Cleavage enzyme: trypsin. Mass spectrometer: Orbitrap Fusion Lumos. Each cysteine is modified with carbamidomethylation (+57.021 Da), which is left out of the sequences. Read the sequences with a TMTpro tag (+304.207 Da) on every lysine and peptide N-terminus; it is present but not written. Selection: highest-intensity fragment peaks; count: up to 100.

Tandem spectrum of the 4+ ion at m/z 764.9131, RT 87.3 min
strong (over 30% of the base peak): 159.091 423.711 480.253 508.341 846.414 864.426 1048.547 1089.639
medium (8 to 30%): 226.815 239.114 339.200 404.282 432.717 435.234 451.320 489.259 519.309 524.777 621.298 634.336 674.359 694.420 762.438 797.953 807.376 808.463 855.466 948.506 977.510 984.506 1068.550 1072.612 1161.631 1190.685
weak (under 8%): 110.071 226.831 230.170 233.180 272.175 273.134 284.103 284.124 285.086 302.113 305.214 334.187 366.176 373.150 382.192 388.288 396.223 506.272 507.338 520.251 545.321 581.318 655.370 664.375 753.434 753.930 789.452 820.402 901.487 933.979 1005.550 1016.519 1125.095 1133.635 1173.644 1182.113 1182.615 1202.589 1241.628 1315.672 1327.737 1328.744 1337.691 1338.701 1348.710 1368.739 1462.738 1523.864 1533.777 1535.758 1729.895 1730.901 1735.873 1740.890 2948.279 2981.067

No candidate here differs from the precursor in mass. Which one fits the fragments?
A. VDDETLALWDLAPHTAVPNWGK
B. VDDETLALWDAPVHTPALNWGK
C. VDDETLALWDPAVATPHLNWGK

The answer is VDDETLALWDAPVHTPALNWGK, option B. Matches (b and y ions) = 17 for A, 29 for B and 21 for C.

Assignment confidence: 0.99
What each peak is: 110.071 is imm(H), 159.091 is imm(W), 239.114 is int(HT), 284.124 is int(DAP), 302.113 is int(WD), 305.214 is tag ion, 334.187 is int(PVH), 339.200 is y3-NH3++, 373.150 is int(WDA), 396.223 is y4-NH3++, 404.282 is b1, 435.234 is int(PVHT), 451.320 is y1, 508.341 is y2, 519.309 is b2, 545.321 is y7++, 634.336 is b3, 655.370 is y9-H2O++, 664.375 is y9++, 694.420 is y3, 753.434 is y11-H2O++, 753.930 is y11-H2O++ M+1, 762.438 is y11++, 797.953 is y12++, 808.463 is y4, 846.414 is b5-H2O, 855.466 is y13++, 864.426 is b5, 933.979 is b14++, 948.506 is y14++, 977.510 is b6, 984.506 is b15++, 1048.547 is b7, 1068.550 is b17++, 1072.612 is y7-NH3, 1089.639 is y7, 1125.095 is b18++, 1133.635 is a8, 1161.631 is b8, 1182.113 is b19++, 1182.615 is b19++ M+1, 1190.685 is y8, 1327.737 is y9, 1328.744 is y9 M+1, 1462.738 is b10, 1523.864 is y11, 1533.777 is b11, 1729.895 is b13, 1730.901 is b13 M+1